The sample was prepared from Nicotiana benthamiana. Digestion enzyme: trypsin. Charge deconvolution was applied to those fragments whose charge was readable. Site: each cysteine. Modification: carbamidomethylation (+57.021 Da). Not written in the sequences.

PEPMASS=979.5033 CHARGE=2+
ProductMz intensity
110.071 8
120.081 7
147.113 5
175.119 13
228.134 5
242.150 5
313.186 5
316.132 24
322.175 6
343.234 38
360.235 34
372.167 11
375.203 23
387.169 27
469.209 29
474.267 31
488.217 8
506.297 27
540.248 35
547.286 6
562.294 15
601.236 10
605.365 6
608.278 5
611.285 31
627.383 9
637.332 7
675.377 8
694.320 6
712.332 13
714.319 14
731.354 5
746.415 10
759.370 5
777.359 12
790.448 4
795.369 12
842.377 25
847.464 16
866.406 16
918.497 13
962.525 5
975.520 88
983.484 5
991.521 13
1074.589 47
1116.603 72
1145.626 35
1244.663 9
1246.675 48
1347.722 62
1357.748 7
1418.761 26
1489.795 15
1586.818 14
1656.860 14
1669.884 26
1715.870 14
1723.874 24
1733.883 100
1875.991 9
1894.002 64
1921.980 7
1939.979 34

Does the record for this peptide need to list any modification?
Modifications to report: none.

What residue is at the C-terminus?
Residue: arginine (R).

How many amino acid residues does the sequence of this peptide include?
It has 16 residues.

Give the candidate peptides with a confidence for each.
SFHNDLQPQTYPEILR (probable)

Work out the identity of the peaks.
m/z 110.071: imm H
m/z 120.081: imm F
m/z 175.119: y1
m/z 372.167: b3
m/z 601.236: b5
m/z 627.383: y5
m/z 714.319: b6
m/z 790.448: y6
m/z 842.377: b7
m/z 1116.603: y9
m/z 1244.663: y10
m/z 1357.748: y11
m/z 1586.818: y13
m/z 1723.874: y14

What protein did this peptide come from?
RNA helicase (LOC104224708, A0A1U7W7U4, Nicotiana sylvestris), residues 413 to 428 (not unique: other genes encoding it, 2).

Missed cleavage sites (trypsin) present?
None were missed.